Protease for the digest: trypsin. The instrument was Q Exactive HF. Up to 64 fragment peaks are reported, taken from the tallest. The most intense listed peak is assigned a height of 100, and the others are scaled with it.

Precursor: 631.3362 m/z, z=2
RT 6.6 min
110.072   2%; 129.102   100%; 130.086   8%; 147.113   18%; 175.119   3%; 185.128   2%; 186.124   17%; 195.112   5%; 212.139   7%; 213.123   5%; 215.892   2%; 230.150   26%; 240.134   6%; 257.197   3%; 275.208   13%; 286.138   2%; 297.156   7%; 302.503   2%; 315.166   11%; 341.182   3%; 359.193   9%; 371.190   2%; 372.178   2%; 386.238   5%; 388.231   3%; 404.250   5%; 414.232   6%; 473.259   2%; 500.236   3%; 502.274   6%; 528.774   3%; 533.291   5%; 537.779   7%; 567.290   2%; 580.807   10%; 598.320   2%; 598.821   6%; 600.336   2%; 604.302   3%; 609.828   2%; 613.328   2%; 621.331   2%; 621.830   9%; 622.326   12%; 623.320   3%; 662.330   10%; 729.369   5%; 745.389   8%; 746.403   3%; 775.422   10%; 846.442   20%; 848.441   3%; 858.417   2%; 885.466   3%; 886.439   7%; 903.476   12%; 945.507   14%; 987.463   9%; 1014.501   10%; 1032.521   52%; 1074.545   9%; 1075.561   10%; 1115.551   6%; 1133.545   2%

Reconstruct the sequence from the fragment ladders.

The 2+ precursor at m/z 631.3362 corresponds to a neutral mass of 1260.658 Da.

y series, read from the C-terminus, beginning at water plus a proton (19.018):
y1 147.113: +128.095 = K
y2 275.208: +128.095 = K
y3 404.250: +129.042 = E
y4 533.291: +129.041 = E
y5 662.330: +129.039 = E
y6 775.422: +113.092 = L/I
y7 903.476: +128.054 = Q
y8 1032.521: +129.045 = E
MH+ exceeds the last y ion by 229.14, corresponding to a mass that would fit K + T

b series | from N-terminus | start H+ (1.007):
b2 230.150: +229.143 = a mass that would fit K + T
b3 359.193: +129.043 = E
b5 600.336: +241.143 = a mass that would fit L/I + Q
b6 729.369: +129.033 = E
b7 858.417: +129.048 = E
b8 987.463: +129.046 = E
b9 1115.551: +128.088 = K
Delta (MH+ - H2O - last b): 128.10 = K

Together the steps give [229.143]EQLEEEKK, with each open stretch written as its mass. I and L are not distinguished.

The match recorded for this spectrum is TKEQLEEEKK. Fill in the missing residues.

- TK: calculated 229.143, observed 229.143
Whole peptide: calculated 1260.656 Da, measured 1260.658.

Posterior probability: 99%
Labelled peaks: 129.102 [y1-H2O], 130.086 [y1-NH3], 147.113 [y1], 212.139 [b2-H2O], 213.123 [b2-NH3], 230.150 [b2], 257.197 [y2-H2O], 275.208 [y2], 341.182 [b3-H2O], 359.193 [b3], 371.190 [int. EQL], 372.178 [int. LEE], 386.238 [y3-H2O], 404.250 [y3], 500.236 [int. EQLE], 533.291 [y4], 580.807 [y9(2+)], 600.336 [b5], 622.326 [parent-H2O(2+)], 662.330 [y5], 729.369 [b6], 775.422 [y6], 858.417 [b7], 885.466 [y7-H2O], 886.439 [y7-NH3], 903.476 [y7], 987.463 [b8], 1014.501 [y8-H2O], 1032.521 [y8], 1115.551 [b9]